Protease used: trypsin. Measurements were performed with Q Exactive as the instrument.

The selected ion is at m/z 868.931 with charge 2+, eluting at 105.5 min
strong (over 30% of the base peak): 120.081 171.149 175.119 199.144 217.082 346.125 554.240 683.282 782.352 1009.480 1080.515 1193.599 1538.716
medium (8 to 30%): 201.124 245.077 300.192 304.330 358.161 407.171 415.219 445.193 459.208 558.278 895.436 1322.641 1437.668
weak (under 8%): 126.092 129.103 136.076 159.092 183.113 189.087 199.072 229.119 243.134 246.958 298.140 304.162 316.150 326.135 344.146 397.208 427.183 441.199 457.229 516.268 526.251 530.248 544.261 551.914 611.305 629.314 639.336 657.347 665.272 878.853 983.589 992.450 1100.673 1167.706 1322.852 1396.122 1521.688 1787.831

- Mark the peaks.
  y1 at 175.119, y2 at 304.162, y3 at 407.171, y4 at 554.240, y5 at 683.282, y6 at 782.352, y7 at 895.436, y8 at 1009.480, y9 at 1080.515, y10 at 1193.599, y11 at 1322.641, y12 at 1437.668, y13 at 1538.716, b2 at 199.144, b3 at 300.192, b4 at 415.219, b5 at 544.261, b6 at 657.347, y5-H2O at 665.272, y8-NH3 at 992.450, y13-NH3 at 1521.688, b4-H2O at 397.208, b5-H2O at 526.251, b6-H2O at 639.336, a2 at 171.149, a5 at 516.268, VT-H2O internal at 183.113, TD-CO internal at 189.087, TD-H2O internal at 199.072, VT internal at 201.124, TD internal at 217.082, VE internal at 229.119, EL internal at 243.134, DE internal at 245.077, VTD-H2O internal at 298.140, VTD internal at 316.150, TDE internal at 346.125, DEL internal at 358.161, VTDE internal at 445.193, TDEL internal at 459.208, imm(F) at 120.081

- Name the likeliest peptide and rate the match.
  VVTDELANLVEFCER
Match probability: 99%